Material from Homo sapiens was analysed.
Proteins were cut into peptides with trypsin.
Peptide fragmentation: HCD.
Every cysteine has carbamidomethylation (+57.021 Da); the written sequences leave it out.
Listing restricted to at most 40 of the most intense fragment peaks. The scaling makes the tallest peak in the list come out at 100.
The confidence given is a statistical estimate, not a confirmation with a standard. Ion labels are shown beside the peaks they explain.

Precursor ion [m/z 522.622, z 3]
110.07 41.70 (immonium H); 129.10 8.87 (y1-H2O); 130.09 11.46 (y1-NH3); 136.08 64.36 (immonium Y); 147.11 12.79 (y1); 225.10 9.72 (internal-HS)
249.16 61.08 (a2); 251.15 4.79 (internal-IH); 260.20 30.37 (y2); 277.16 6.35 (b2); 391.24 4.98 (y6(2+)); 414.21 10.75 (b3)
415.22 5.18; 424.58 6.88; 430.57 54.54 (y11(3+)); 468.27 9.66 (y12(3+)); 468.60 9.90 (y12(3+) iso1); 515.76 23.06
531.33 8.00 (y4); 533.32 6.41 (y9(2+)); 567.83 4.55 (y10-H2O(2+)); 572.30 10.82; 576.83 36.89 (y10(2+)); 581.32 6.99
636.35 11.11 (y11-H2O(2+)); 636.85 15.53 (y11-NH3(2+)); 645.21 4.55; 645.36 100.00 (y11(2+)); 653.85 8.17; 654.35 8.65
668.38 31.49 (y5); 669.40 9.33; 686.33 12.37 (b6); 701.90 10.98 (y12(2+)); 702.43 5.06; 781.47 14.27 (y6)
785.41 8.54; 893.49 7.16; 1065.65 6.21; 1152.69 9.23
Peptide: YIHSANVLHRDLK [0.99]
Modified residues: none
Calculated mass: 1564.8474 Da
Intensity explained: 83%
Bond coverage: 10 of 12
Precursor neutral mass: 1564.844 Da